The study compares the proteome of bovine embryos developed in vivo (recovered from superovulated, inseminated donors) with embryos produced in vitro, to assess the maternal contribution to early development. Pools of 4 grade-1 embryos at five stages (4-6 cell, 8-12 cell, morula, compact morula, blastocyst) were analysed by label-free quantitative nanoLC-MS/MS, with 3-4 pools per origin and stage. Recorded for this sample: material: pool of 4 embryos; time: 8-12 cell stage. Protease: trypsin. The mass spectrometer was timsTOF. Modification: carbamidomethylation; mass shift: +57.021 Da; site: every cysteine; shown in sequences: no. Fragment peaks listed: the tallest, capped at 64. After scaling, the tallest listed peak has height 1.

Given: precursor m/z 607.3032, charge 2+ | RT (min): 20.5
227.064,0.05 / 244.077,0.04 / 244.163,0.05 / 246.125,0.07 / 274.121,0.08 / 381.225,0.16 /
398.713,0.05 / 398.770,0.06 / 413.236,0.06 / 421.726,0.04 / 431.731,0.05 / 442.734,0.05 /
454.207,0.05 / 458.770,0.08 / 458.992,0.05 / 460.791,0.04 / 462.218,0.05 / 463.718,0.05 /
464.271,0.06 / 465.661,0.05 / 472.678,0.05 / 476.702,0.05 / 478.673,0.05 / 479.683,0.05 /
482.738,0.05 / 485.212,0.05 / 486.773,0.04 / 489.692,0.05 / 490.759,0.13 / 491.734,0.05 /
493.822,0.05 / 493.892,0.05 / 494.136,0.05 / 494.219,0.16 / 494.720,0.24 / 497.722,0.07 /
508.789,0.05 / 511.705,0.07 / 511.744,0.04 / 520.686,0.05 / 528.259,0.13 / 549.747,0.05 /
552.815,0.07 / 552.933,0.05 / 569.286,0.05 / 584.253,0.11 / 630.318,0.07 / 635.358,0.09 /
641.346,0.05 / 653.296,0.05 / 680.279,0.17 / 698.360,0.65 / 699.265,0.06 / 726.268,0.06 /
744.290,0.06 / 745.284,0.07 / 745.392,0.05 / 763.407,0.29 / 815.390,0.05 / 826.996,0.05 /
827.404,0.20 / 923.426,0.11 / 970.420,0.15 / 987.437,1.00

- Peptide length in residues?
  A total of 10 residues.

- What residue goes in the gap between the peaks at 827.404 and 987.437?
  Here the gap is 160.033, a match for cysteine (C) with carbamidomethylation with its residue mass of 160.031.

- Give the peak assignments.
  y2 +PK 244.163 | y3 +H 381.225 | y4 +M(ox) 528.259 | y5 +L 641.346 | y6 +G 698.360 | y7 +E 827.404 | y8 +C 987.437 | y8++ 494.219 | y7-CH4SO 763.407 | y8-NH3 970.420 | y8-H2O++ 485.212 | b7-H2O 815.390 | int LC-CO 246.125 | int LC 274.121

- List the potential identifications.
  LLCEGLM(ox)HPK, very high

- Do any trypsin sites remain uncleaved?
  No, none.

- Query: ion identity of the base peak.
  m/z 987.437: y8, the last 8 residues (CEGLMHPK), charge 1+.

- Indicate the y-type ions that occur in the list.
  y2, y3, y4, y5, y6, y7 and y8.

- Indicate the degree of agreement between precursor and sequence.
  Error -6.3 ppm vs. calculated m/z 607.3070.